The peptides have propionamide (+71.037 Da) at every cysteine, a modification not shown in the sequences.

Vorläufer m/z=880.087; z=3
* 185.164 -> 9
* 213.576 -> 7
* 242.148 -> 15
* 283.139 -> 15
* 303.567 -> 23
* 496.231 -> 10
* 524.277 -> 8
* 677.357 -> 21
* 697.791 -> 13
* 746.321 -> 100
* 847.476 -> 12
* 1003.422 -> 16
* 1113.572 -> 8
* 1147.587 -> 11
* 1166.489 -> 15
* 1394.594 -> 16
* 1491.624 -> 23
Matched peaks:
496.231,y3 +CFR
1003.422,y8
1166.489,y9 +Y
1394.594,y11 +PM
697.791,y11++
1491.624,y12 +P
746.321,y12++
242.148,b2 +LQ
1147.587,b11
283.139,int(PGQ)
Sequences that fit:
1. LQTQPPSLPGQPPMYSGTFDCFR (prob. 0.90)
Monoisotopic mass: 2637.2356 Da | Matched intensity: 73% | Protein match: Mitochondrial carnitine/acylcarnitine carrier protein (SLC25A20, Q3SZA4) | Taxon: Bos taurus | Precursor neutral mass: 2637.239 Da | Order not shown by the fragments: L1-Q2, T3-Q11, P13-M14, S16-D20, C21-R23

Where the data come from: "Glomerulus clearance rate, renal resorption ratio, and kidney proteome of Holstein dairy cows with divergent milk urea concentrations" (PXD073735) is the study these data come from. Species of origin: Bos taurus. Sample details: strain: German Holstein; material: kidney cortex and medulla; medium: total mixed ration, 15% crude protein. Peptides were produced with trypsin as the protease. MS used: Q Exactive HF.